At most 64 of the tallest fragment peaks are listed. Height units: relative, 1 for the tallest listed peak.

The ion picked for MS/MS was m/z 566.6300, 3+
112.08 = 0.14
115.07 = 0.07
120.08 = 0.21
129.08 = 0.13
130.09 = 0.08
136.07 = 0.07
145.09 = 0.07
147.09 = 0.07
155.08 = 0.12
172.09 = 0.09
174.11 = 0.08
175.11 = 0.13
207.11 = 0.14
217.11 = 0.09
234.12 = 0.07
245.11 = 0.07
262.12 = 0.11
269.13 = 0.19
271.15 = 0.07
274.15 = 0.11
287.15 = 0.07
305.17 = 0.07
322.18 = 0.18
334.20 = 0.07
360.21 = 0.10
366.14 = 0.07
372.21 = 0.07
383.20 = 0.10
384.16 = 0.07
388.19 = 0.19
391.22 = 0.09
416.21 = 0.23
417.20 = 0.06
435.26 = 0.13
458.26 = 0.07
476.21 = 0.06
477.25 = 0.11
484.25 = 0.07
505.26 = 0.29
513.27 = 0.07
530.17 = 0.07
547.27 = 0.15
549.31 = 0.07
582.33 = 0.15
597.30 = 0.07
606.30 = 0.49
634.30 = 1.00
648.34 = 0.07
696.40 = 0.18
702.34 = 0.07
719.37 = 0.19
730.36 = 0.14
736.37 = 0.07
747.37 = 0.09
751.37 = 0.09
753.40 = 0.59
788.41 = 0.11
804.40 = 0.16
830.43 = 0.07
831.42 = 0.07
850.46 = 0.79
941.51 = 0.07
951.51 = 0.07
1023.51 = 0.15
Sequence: SFRNEITPGNFIFR (99%)
PTMs: none | Precursor error: -0.2 ppm | Bond coverage: 7 of 13 | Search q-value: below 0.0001 | Source protein: Glycine--tRNA ligase (glyQS, Q8NNC6) | Taxon: Corynebacterium glutamicum | Measured neutral mass: 1696.868 Da
Assigned peaks: 582.33 = y4+; 753.40 = y6+; 850.46 = y7+; 951.51 = y8+; 391.22 = b3+; 505.26 = b4+; 634.30 = b5+; 747.37 = b6+; 736.37 = y6-NH3+; 730.36 = b6-NH3+; 416.21 = b7-NH3++; 207.11 = a2+; 606.30 = a5+; 155.08 = internal PG; 269.13 = internal PGN; 271.15 = internal RN; 120.08 = imm. F

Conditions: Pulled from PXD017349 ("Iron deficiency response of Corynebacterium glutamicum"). The sample was obtained from Corynebacterium glutamicum ATCC 13032. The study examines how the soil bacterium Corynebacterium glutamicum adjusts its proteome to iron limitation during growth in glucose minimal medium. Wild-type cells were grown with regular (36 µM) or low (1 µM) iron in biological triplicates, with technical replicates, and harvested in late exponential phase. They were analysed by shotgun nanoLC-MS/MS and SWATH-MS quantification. The sample: strain: ATCC 13032; genotype: wild type; material: cells; medium: glucose minimal medium; time: late exponential phase; treatment: regular iron; dose: 36 µM iron. The digestion used trypsin. Which instrument? TripleTOF 6600.